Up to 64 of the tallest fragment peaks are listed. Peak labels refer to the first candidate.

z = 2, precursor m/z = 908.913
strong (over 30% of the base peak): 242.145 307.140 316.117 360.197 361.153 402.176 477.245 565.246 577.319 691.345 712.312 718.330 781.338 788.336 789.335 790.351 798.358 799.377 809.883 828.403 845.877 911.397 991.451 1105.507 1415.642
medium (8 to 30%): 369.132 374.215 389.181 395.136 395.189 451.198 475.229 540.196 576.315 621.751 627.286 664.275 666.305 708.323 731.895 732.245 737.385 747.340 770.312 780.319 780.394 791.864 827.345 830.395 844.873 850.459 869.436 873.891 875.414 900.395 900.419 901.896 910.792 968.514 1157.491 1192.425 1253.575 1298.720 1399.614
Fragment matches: y2 at 307.140 | y4 at 477.245 | y5 at 576.315 | y6 at 691.345 | y7 at 828.403 | y8 at 991.451 | y9 at 1105.507 | y11 at 1415.642 | y11++ at 708.323 | y12++ at 788.336 | y13++ at 844.873 | b4 at 402.176 | b5 at 565.246 | b6 at 712.312 | b13-NH3++ at 747.340 | b14-NH3++ at 827.345 | p-NH3++ at 900.395
Sequence: AGLC(cam)YFNYHDVGIC(cam)K (confident)
Modified residues: carbamidomethylation on C4 and carbamidomethylation on C14 | Molecular formula: C81H117N21O23S2 | Intensity explained: 38% | Backbone bonds with an ion: 11 of 14

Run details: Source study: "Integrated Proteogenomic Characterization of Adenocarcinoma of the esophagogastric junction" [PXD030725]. The specimen is from Homo sapiens. Experimental condition: material: esophagogastric junction tissue. Cleavage enzyme: trypsin. MS instrument: autoflex.